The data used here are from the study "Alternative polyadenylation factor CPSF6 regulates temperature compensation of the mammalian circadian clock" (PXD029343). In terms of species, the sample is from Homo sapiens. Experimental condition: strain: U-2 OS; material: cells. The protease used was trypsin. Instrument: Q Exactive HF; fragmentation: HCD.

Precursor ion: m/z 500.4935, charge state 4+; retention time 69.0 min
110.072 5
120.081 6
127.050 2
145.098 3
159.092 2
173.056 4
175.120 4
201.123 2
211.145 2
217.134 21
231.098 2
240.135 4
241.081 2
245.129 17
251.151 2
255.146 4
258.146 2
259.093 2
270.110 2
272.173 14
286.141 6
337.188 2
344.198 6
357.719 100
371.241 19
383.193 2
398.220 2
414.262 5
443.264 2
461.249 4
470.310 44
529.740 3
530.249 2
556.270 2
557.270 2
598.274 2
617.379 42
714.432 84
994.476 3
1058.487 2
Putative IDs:
* EELTAFLHPEEFPHM(ox)R, very likely
Mods: oxidation on M15 | Chemical formula: C90H131N23O27S | Precursor mass error: +7.2 ppm | Bonds covered: 5 of 15 | Protein: Reticulocalbin-3 (RCN3, Q96D15) | Position in protein: 186-201 | Organism: Homo sapiens | Order not fixed by the main ion series: L3-L7, P9-F12, P13-M15
Fragment assignments: imm(F) = 120.081; imm(H) = 110.072; y1 = 175.120; y8-64 = 994.476; y8^2+ = 529.740; y8 = 1058.487; a2 = 231.098; b2-18 = 241.081; b2 = 259.093; y9^2+ = 598.274; y4 = 556.270